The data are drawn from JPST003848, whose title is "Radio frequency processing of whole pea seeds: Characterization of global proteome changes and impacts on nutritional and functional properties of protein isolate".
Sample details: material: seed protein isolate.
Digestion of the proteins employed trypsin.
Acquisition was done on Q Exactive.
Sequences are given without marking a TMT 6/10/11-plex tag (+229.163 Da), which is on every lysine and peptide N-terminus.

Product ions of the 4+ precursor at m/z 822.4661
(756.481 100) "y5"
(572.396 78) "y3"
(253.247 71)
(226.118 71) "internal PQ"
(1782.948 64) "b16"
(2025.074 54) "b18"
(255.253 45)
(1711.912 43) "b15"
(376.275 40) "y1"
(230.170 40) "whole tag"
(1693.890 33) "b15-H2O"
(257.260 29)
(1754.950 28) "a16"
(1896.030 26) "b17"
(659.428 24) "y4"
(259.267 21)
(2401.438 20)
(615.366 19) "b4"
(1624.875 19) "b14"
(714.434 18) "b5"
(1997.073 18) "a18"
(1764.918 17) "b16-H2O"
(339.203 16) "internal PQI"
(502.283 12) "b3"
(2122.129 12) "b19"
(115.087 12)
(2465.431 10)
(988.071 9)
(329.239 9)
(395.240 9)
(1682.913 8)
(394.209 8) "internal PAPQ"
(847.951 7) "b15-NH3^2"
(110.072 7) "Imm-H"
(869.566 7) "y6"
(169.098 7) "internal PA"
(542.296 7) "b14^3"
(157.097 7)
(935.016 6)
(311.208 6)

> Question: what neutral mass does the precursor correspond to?
3285.835 Da, from (m/z − 1.00728) × 4.

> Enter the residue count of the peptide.
Residues: 28.

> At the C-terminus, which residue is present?
Lysine (K).

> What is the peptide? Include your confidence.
{"NSALVHGGRPTSFASALEPAPQIPSPVK": "very high, 99%"}

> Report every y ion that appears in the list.
y1, y3, y4, y5 and y6.

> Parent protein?
Eukaryotic translation initiation factor isoform 4G-1 (KIW84_040287, A0A9D4X4U4, Pisum sativum), residues 559 to 586.

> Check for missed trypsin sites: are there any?
It has none.

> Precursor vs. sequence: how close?
The theoretical m/z is 822.4633, which gives an error of +3.5 ppm.